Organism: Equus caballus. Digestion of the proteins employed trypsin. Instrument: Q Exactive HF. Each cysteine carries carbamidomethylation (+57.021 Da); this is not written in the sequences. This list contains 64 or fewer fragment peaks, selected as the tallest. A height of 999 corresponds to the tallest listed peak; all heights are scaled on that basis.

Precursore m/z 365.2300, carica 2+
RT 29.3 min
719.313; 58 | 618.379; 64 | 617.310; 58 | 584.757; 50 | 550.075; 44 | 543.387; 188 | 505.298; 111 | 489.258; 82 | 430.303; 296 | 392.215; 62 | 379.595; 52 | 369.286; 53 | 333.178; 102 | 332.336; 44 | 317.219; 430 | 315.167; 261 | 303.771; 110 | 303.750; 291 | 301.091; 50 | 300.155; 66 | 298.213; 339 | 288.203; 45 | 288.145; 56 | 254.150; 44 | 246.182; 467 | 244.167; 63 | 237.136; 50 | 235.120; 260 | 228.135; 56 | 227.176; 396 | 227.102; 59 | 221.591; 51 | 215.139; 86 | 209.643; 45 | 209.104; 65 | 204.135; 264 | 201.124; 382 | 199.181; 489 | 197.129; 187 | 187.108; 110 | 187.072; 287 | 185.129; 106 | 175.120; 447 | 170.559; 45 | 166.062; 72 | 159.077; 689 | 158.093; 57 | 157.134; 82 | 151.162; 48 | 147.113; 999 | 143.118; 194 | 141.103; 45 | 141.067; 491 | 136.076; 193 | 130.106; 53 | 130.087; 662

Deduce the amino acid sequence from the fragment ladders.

Precursor m/z 365.2300 at 2+ works out to 728.445 Da neutral mass.

y series read C-terminus first; origin at water plus a proton (19.018):
y1 147.113: +128.095 = K
y2 246.182: +99.069 = V
y3 317.219: +71.037 = A
y4 430.303: +113.084 = L/I
y5 543.387: +113.084 = L/I
Intact peptide (MH+) less the final y ion: 186.07 = a gap that may be W, or A + D, or E + G (this step gives no order)

b ladder (N-terminus first), start = proton (1.007):
b ion 187.072: +186.065 = a gap that may be W, or A + D, or E + G (this step gives no order)
b ion 300.155: +113.083 = L/I

These steps get as far as [gap 186.065]LLAVK, leaving the gaps open. Mass does not tell L from I, so L stands for either.

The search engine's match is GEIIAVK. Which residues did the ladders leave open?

186.065 Da is GE, whose residues add up to 186.064.
The peptide's calculated mass is 728.443 Da.

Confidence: 98%
Fragment ions: y1-NH3 (130.09), y1 (147.11), a2 (159.08), b2 (187.07), y2 (246.18), IIA internal (298.21), b3 (300.16), y3 (317.22), y4 (430.30), y5 (543.39)